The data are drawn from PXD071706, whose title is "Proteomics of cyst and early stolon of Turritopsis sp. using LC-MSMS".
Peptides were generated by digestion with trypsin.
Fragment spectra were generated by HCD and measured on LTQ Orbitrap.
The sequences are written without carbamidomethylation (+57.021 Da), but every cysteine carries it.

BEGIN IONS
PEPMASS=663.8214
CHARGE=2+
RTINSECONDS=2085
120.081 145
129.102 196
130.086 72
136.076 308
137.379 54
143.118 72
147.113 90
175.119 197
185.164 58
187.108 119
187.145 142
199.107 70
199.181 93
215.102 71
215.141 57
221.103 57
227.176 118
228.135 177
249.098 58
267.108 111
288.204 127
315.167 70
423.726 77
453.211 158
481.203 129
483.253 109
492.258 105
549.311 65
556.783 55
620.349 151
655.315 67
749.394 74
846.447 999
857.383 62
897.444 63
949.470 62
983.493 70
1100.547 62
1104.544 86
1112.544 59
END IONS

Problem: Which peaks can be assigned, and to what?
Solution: y1 +R at 175.119; y5 at 549.311; y6 +A at 620.349; y7 +E at 749.394; y8 +P at 846.447; y8^2 at 423.726; y9 +H at 983.493; y9^2 at 492.258; y10 +E at 1112.544; y10^2 at 556.783; b2 +DV at 215.102; b4 +EH at 481.203; y9-H2O^2 at 483.253; a2 at 187.108; a4 at 453.211; precursor-NH3^2 at 655.315; internal AGV at 228.135; internal EH-H2O at 249.098; internal EH at 267.108; imm F at 120.081

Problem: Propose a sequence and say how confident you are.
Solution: DVEHPEAGVAFR
Conf.: confident
Other possibilities: nothing close

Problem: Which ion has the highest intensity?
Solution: m/z 846.447, ion y8, the last 8 residues (PEAGVAFR), charge 1+.

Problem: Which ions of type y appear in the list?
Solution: y1, y5, y6, y7, y8, y9 and y10.